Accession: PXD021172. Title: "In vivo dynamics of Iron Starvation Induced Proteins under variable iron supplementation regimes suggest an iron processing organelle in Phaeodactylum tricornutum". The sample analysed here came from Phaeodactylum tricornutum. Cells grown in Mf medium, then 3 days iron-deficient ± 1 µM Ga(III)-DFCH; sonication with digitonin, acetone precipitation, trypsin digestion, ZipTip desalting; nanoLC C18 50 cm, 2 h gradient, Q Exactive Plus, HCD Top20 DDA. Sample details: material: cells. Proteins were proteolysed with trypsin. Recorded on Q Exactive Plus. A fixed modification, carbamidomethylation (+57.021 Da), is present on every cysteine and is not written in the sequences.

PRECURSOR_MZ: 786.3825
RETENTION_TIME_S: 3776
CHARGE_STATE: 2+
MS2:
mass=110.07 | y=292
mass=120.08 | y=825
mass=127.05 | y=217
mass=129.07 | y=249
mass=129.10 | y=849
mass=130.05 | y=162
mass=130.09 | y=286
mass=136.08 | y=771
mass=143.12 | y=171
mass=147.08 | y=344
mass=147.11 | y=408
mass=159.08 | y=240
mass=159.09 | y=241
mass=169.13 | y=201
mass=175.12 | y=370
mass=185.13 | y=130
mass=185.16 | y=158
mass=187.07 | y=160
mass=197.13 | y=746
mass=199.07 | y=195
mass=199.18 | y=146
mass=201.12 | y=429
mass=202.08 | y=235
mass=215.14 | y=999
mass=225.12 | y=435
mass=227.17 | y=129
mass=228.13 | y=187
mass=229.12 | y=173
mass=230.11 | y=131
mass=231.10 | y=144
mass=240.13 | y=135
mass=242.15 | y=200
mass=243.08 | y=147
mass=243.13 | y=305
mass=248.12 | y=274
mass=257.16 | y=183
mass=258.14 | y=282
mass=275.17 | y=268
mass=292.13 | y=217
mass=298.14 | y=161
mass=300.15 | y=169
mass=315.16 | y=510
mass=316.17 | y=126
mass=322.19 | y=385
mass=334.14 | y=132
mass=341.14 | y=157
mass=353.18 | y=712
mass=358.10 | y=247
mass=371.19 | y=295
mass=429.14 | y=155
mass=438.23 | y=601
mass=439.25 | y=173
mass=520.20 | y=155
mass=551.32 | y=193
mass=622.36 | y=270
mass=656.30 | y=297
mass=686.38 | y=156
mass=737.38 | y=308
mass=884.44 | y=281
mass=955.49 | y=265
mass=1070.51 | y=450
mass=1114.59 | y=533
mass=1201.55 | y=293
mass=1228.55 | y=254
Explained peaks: 147.11 [y_1 +K], 275.17 [y_2 +Q], 438.23 [y_3 +Y], 551.32 [y_4 +L], 622.36 [y_5 +A], 737.38 [y_6 +D], 884.44 [y_7 +F], 955.49 [y_8 +A], 1070.51 [y_9 +D], 1201.55 [y_10 +M], 243.13 [b_2 +EI], 371.19 [b_3 +Q], 129.10 [y_1-H2O], 130.09 [y_1-NH3], 257.16 [y_2-H2O], 258.14 [y_2-NH3], 656.30 [y_11-H2O 2+], 225.12 [b_2-H2O], 353.18 [b_3-H2O], 215.14 [a_2], 159.08 [int DA-CO], 185.13 [int AL], 187.07 [int DA], 242.15 [int IQ], 292.13 [int YQ], 300.15 [int DAL], 334.14 [int DAF], 120.08 [immonium F], 136.08 [immonium Y]
Putative peptide: EIQMDAFDALYQK
Confidence: fairly confident
Lower-ranked matches: none
Modifications: none
Formula: C70H106N16O23S
Calculated mass: 1570.7337 Da
Error: +10.6 ppm
Matched intensity: 56%
Bond coverage: 11 of 12
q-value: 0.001
Neutral mass: 1570.750 Da
Order not fixed by the main ion series: E1-I2